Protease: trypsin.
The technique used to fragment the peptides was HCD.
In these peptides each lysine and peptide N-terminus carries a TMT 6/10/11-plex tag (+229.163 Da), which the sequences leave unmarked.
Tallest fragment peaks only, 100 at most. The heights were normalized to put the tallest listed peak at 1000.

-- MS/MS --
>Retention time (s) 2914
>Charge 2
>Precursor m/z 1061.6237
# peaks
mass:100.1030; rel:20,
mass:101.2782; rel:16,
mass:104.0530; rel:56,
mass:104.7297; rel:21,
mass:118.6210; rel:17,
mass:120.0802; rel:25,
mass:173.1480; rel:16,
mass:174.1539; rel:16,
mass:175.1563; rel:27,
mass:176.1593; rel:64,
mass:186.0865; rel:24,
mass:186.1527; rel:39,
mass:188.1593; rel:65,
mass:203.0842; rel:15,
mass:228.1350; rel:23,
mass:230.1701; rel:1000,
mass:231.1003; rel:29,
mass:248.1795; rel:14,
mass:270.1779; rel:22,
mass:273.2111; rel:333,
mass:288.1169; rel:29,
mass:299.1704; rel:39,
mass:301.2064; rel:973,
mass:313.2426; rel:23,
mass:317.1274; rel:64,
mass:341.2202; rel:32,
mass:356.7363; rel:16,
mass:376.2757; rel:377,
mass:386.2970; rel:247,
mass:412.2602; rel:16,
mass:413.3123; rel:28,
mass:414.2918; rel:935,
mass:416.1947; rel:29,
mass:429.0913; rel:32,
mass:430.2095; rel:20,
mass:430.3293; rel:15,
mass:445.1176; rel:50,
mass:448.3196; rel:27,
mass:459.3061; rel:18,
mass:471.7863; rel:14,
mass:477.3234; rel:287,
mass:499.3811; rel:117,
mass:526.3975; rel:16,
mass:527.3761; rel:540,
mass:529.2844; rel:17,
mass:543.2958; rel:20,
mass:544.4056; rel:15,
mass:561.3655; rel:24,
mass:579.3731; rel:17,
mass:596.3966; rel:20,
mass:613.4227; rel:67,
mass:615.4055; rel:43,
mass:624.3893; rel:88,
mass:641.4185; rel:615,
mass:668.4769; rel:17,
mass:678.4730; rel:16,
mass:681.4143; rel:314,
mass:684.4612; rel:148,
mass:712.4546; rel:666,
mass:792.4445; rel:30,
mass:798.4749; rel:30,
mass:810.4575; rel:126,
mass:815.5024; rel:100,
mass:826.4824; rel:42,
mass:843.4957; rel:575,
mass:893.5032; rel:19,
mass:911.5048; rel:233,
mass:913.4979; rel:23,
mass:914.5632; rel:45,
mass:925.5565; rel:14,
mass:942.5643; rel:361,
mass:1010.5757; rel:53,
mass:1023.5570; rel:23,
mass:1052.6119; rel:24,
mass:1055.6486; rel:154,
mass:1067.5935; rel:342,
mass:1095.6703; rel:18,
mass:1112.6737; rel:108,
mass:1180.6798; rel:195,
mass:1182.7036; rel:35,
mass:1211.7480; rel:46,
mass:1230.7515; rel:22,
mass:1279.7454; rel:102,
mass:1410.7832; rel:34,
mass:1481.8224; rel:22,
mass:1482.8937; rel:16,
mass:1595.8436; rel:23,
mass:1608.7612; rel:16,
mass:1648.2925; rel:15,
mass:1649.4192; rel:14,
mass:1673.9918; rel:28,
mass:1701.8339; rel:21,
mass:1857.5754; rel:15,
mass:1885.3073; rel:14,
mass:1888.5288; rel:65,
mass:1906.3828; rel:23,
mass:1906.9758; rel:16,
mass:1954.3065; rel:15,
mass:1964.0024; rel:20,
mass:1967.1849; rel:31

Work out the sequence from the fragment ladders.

Taking the precursor at m/z 1061.6237 with its charge of 2+, we get a neutral mass of 2121.233 Da.

y series | from C-terminus | start H2O + H+ (19.018):
y1 376.2757: +357.2579 = K(+229.16)
y2 477.3234: +101.0477 = T
y3 624.3893: +147.0659 = F
y4 681.4143: +57.0250 = G
y5 810.4575: +129.0432 = E
y6 911.5048: +101.0473 = T
y7 1010.5757: +99.0709 = V
y8 1067.5935: +57.0178 = G
y9 1180.6798: +113.0863 = L/I
y10 1279.7454: +99.0656 = V
y11 1410.7832: +131.0378 = M
y12 1481.8224: +71.0392 = A
Subtracting the last y ion from MH+: 640.42 = an unresolved gap

b series (read from the N-terminus; start 1.007, a proton):
b1 301.2064: +300.1991 = A with the terminal +229.16
b2 414.2918: +113.0854 = L/I
b3 527.3761: +113.0843 = L/I
b4 641.4185: +114.0424 = N
b5 712.4546: +71.0361 = A
b6 843.4957: +131.0411 = M
b7 942.5643: +99.0686 = V
b8 1055.6486: +113.0843 = L/I
b9 1112.6737: +57.0251 = G
b10 1211.7480: +99.0743 = V

ALLNAMVIGVTEGFTK, calculated mass 2121.227 Da, is the peptide that was matched. The masses do not tell L from I, so that choice is not read from the ladders.

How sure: 99%
Identified fragments: [(104.0530, "imm M"), (120.0802, "imm F"), (186.0865, "int(NA)"), (203.0842, "int(AM)"), (228.1350, "int(LN)"), (230.1701, "cleaved tag"), (273.2111, "a1+"), (288.1169, "int(TEG)"), (299.1704, "int(LNA)"), (301.2064, "b1+"), (317.1274, "int(NAM)"), (341.2202, "int(LLN)"), (376.2757, "y1+"), (386.2970, "a2+"), (414.2918, "b2+"), (416.1947, "int(NAMV)"), (430.2095, "int(LNAM)"), (477.3234, "y2+"), (499.3811, "a3+"), (527.3761, "b3+"), (613.4227, "a4+"), (624.3893, "y3+"), (641.4185, "b4+"), (681.4143, "y4+"), (684.4612, "a5+"), (712.4546, "b5+"), (792.4445, "y5-H2O+"), (810.4575, "y5+"), (815.5024, "a6+"), (843.4957, "b6+"), (911.5048, "y6+"), (914.5632, "a7+"), (942.5643, "b7+"), (1010.5757, "y7+"), (1052.6119, "parent-H2O++"), (1055.6486, "b8+"), (1067.5935, "y8+"), (1112.6737, "b9+"), (1180.6798, "y9+"), (1211.7480, "b10+"), (1279.7454, "y10+"), (1410.7832, "y11+"), (1481.8224, "y12+")]